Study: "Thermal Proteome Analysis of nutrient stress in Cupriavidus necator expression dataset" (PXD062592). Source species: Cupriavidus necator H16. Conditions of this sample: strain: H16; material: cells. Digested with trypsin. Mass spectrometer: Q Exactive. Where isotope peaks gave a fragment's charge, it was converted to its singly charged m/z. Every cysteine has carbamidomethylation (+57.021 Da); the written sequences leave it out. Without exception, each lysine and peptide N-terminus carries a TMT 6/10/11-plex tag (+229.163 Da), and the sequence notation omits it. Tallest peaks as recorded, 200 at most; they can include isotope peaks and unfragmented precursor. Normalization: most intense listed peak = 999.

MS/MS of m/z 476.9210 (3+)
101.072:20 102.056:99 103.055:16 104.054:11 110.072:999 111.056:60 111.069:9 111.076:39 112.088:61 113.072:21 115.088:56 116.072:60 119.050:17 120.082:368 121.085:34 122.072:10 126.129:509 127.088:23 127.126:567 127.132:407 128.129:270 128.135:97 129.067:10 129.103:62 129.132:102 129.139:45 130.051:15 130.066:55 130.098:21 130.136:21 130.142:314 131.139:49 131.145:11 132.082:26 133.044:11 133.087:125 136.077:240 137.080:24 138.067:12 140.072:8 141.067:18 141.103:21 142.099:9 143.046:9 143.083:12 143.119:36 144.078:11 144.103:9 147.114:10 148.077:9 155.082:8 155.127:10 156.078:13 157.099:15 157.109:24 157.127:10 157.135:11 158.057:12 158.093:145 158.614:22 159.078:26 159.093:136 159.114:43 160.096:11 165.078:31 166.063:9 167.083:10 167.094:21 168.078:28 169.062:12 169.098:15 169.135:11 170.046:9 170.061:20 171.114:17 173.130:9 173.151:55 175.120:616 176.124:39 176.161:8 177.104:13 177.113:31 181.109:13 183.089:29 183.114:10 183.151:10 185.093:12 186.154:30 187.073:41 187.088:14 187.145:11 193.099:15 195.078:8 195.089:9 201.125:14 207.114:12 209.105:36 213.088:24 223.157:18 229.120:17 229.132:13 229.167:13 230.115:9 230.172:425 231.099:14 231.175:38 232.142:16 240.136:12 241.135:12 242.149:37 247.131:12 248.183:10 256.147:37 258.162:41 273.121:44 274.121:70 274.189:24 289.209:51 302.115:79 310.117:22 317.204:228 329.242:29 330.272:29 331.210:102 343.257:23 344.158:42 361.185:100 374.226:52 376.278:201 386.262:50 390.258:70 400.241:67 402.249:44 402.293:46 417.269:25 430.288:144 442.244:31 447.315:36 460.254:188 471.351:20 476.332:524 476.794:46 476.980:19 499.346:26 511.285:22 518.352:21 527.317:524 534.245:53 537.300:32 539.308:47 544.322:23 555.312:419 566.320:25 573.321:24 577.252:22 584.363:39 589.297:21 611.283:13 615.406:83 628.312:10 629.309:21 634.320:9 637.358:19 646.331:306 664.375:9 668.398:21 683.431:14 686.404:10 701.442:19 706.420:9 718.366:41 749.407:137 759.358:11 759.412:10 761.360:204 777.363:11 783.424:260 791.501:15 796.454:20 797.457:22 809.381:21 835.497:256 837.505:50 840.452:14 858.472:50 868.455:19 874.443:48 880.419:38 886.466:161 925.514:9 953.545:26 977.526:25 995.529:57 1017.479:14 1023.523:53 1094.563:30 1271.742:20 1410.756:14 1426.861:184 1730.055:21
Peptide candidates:
#1 STHIDWVADR	0.99
PTMs: only the fixed ones | Formula: C60[13C]4H98N17[15N]O19 | Precursor error: +3.6 ppm | Share of listed intensity explained: 58% | Taxon: Cupriavidus necator | Measured neutral mass: 1427.741 Da
Fragment assignments:
110.072 immonium H
175.120 y1
127.126 tag reporter
527.317 a3
126.129 tag reporter
230.172 cleaved tag
555.312 b3
127.132 tag reporter
130.142 tag reporter
646.331 y5
128.129 tag reporter
783.424 b5
317.204 b1
761.360 y6
460.254 y4
158.093 y1-NH3
159.093 immonium W
129.132 tag reporter
361.185 y3
128.135 tag reporter
302.115 DW internal
390.258 a2
274.121 DW-CO internal
400.241 b2-H2O
112.088 immonium R-NH3
289.209 a1
131.139 tag reporter
874.443 y7
129.139 tag reporter
273.121 y2-NH3
344.158 y3-NH3
187.073 AD internal
111.076 immonium H M+1
176.124 y1 M+1
231.175 cleaved tag M+1
143.119 VA-CO internal
537.300 b3-H2O
442.244 y4-H2O
159.078 AD-CO internal
157.109 y1-H2O
130.136 tag reporter
629.309 y5-NH3
668.398 b4
171.114 VA internal
229.120 ID internal
201.125 ID-CO internal
131.145 tag reporter
160.096 immonium W M+1